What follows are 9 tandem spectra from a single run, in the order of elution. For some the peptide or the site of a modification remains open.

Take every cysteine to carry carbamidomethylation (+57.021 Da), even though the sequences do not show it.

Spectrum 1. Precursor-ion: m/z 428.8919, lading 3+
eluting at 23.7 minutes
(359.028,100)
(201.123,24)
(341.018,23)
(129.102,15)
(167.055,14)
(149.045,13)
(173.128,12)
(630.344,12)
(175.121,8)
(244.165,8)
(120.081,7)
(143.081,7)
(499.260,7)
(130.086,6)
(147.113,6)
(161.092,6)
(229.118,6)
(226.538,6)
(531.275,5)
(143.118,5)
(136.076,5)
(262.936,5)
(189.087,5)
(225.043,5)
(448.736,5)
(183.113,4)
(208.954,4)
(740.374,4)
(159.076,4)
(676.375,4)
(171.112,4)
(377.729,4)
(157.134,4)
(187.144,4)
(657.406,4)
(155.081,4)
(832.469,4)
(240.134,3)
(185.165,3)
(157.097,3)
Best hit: STVTGVE(me)M(ox)FRK
Conf.: doubtful, 25%
Alternative assignments: STVTGVEM(ox)FR(me)K, doubtful, 15%
Peak assignments (best match):
129.10  y1-H2O
120.08  immonium F
499.26  y8++
130.09  y1-NH3
147.11  y1
161.09  a2
189.09  b2
448.74  y7++
740.37  y5
676.38  y5-CH4SO
832.47  y7-CH4SO

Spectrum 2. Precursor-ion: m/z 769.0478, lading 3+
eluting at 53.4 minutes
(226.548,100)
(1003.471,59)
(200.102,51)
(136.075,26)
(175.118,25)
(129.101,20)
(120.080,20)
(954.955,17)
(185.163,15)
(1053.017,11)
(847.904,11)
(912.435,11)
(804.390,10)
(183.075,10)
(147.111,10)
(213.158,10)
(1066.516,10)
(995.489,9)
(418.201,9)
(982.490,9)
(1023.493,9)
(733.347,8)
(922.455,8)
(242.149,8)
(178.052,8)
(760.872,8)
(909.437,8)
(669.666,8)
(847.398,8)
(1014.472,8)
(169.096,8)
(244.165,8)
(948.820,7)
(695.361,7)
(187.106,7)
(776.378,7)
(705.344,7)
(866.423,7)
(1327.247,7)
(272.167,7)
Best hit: AQVPSGASTGAFEAVELRDGGER as its M+1 isotope
Conf.: fairly confident, 90%
Modified residues: none
Residues the ladder does not order: A1-Q2, S5-A7, S8-D19, G20-E22
Peak assignments:
1003.47  y20++
200.10  b2
175.12  y1
120.08  immonium F
954.96  y19++
1053.02  y21++
847.90  y16++ M+1
183.08  b2-NH3
418.20  y4
909.44  b11-H2O
847.40  y16++

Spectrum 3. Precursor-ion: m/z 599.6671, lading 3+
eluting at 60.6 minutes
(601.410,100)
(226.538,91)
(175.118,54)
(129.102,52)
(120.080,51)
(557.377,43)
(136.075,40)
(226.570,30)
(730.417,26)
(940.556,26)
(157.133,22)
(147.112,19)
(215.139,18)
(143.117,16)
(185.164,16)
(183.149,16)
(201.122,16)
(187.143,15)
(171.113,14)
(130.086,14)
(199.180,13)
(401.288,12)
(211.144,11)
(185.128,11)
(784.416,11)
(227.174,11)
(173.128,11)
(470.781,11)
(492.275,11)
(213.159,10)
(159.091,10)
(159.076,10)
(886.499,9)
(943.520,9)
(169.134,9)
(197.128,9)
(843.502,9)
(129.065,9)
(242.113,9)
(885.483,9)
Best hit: KLLDQGQAGDN(deam)VGLLVR
Conf.: leaning, 65%
Alternative assignments: KLLDQGQ(deam)AGDNVGLLVR, doubtful, 5%; KLLDQ(deam)GQAGDNVGLLVR, doubtful, 5%
Peak assignments (best match):
175.12  y1
557.38  y5
886.50  y8
943.52  y9
169.13  b3-H2O++

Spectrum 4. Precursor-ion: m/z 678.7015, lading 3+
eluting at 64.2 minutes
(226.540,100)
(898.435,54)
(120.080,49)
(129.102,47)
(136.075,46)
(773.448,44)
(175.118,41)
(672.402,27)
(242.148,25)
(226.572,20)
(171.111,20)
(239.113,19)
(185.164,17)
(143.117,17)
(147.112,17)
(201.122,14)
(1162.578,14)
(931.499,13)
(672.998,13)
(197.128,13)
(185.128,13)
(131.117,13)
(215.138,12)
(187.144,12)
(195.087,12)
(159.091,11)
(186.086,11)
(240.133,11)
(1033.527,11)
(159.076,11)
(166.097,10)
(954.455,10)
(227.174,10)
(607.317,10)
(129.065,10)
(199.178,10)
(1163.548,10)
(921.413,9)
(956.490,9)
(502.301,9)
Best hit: LQVEHPVSE(me)EVTGIDLVR
Conf.: doubtful, 35%
Peak assignments:
773.45  y7
175.12  y1
672.40  y6
242.15  b2
1162.58  b10
1033.53  b9
607.32  b5
502.30  y4

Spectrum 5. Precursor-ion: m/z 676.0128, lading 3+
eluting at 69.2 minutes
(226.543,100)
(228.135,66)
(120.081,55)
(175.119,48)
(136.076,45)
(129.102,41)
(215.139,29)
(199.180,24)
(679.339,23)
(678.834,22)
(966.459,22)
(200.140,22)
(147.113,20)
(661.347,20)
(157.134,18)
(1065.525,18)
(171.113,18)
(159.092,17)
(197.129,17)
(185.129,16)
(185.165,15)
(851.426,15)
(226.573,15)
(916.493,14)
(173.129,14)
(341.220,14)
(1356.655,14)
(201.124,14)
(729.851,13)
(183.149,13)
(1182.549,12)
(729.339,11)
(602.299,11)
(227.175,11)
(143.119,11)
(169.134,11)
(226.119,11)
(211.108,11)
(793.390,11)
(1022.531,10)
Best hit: INIIDTPGHVDFTAEVER
Conf.: fairly confident, 90%
Modified residues: none
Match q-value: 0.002
Cleavage: one end was not made by the enzyme
Residues the ladder does not order: I1-N2, I4-T6, P7-H9, F12-E17
Peak assignments:
228.14  b2
120.08  immonium F
175.12  y1
679.34  y12++ M+1
678.83  y12++
966.46  y8
200.14  a2
1065.53  y9
851.43  y7
341.22  b3
1356.66  y12
211.11  b2-NH3

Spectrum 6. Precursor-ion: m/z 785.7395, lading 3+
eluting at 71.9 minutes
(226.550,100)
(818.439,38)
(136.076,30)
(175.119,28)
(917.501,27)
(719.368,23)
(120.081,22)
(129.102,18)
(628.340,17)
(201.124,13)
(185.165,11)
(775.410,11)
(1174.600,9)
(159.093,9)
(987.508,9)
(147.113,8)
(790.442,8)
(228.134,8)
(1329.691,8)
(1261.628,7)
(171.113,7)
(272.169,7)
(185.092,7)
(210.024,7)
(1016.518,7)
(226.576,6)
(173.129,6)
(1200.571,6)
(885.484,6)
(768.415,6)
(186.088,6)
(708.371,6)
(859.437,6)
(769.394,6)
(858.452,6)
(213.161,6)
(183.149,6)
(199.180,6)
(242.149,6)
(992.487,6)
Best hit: unidentified

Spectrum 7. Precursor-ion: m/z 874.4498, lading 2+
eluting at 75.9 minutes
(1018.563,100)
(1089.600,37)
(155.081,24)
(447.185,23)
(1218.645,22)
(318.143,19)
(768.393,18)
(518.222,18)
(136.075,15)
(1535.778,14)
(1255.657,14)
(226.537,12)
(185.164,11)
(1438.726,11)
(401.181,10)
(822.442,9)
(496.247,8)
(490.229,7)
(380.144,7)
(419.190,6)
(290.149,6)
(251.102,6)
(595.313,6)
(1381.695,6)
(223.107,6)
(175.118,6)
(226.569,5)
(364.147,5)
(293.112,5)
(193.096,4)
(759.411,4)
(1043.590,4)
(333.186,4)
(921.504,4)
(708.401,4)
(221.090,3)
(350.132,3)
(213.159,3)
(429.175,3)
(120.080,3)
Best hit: SYELPDGQVITIGGE(me)R
Conf.: doubtful, 20%
Alternative assignments: SYELPD(me)GQVITIGGER, doubtful, 10%
Peak assignments (best match):
136.08  immonium Y
1255.66  y12
380.14  b3
251.10  b2
223.11  a2
175.12  y1
1043.59  y10

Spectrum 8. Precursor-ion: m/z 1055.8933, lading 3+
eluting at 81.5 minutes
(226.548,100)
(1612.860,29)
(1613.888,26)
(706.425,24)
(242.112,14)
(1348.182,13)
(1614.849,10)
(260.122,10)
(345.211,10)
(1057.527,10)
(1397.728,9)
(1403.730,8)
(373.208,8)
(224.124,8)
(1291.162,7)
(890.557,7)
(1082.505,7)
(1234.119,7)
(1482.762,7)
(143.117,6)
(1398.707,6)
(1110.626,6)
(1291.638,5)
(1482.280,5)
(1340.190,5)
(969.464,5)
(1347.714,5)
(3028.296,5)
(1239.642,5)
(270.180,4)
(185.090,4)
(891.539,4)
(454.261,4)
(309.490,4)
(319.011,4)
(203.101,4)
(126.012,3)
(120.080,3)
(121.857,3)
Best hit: unassigned

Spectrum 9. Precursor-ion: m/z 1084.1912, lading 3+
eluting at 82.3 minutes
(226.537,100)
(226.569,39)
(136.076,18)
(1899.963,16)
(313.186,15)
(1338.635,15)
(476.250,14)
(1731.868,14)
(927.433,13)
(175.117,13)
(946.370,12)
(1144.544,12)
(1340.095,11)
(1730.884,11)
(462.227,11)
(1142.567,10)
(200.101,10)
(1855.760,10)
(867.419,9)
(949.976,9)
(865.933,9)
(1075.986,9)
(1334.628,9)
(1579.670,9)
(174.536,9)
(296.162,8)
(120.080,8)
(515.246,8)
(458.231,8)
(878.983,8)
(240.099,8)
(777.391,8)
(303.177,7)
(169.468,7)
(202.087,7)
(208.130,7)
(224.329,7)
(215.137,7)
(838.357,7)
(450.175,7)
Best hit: QAIYVPADDYTDPAPATTFAHLDATTELSR
Conf.: fairly confident, 90%
Modified residues: none
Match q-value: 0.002
Cleavage: one end was not made by the enzyme
Residues the ladder does not order: Q1-A2, P6-D12, P13-A14, P15-A20, H21-D23, A24-S29
Peak assignments:
136.08  immonium Y
313.19  b3
1338.64  y25++
476.25  b4
175.12  y1
1730.88  y16
1142.57  y10
200.10  b2
949.98  y18++
865.93  y16++
296.16  b3-NH3
120.08  immonium F
458.23  b4-H2O
777.39  y7

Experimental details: The sample: material: tomb wall material. The proteins underwent trypsin digestion. Note that the instrument was Orbitrap Exploris 480.